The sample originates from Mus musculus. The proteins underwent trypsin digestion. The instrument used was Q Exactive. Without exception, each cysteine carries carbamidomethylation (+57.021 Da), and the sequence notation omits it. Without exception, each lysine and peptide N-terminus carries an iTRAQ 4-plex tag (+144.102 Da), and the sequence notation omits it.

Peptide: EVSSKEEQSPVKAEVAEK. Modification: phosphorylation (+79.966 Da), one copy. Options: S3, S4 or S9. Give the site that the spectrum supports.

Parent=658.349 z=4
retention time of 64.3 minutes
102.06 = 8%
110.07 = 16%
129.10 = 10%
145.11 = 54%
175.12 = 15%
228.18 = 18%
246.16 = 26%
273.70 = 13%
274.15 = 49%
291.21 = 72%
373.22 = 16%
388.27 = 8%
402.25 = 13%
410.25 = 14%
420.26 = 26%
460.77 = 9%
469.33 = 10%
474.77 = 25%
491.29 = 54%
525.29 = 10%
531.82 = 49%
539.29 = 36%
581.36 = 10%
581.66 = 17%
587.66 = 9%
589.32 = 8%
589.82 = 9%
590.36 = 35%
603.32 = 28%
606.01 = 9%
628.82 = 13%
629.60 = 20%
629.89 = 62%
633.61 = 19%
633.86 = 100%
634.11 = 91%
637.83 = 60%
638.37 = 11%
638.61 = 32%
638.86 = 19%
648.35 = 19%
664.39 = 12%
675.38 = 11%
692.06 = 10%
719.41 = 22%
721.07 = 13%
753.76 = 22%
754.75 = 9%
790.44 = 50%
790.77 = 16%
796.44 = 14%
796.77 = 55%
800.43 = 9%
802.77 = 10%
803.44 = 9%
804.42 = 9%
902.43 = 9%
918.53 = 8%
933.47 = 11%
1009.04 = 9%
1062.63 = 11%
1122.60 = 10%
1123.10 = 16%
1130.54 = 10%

With the modification at S9, the peptide reads EVSSKEEQS[Phospho]PVKAEVAEK. b6^2 at 474.77, b7^2 at 539.29 and b8^2 at 603.32: consistent with S9, not with S4. Ion(s) b6^2 at 474.77, b7^2 at 539.29 and b8^2 at 603.32: match for S9, no match for S3.

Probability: 99%
Annotation:
- parent-H3PO4^4, 633.86
- parent-H3PO4^4+i, 634.11
- y1, 291.21
- y9^2, 629.89
- b9-H3PO4^2, 637.83
- y3, 491.29
- tag ion, 145.11
- y6, 790.44
- b1, 274.15
- y7^2, 531.82
- b7^2, 539.29
- y4, 590.36
- b8^2, 603.32
- a1, 246.16
- y2, 420.26
- b6^2, 474.77
- y5, 719.41
- b2, 373.22
- b5^2, 410.25
- y2-H2O, 402.25
- y10-H3PO4^2, 664.39
- y7, 1062.63
- y8^2, 581.36
- int. PVK, 469.33
- imm E, 102.06